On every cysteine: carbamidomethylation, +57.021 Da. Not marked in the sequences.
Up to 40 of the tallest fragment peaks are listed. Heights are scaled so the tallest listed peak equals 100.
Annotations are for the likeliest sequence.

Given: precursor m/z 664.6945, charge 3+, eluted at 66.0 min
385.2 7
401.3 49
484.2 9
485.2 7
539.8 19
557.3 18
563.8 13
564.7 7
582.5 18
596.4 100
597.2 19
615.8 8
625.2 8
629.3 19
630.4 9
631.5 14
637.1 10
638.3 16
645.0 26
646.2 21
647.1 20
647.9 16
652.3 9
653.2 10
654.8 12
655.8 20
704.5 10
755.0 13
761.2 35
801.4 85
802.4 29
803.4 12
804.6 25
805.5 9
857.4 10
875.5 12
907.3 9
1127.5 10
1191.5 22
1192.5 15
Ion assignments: 385.2 y3+, 484.2 y4+, 704.5 y6+, 801.4 y7+, 401.3 y7++, 625.2 b6+, 539.8 b11++, 1191.5 b12+, 596.4 b12++, 645.0 b13++, 755.0 b15++, 804.6 b16++, 629.3 y5-H2O+, 630.4 y5-H2O+ M+1, 802.4 y7+ M+1, 1192.5 b12+ M+1
Call: GAHPYVPAGLDLPGYVPLR
Match confidence: 0.90
Close rivals: none
Mods: none
Molecular formula: C94H142N24O24
Precursor error: -0.6 ppm
Bond coverage: 6 of 18
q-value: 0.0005
Measured neutral mass: 1991.062 Da

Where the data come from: Digestion: trypsin. Dissociation method: CID. MS2 resolution: low (0.5 m/z tolerance).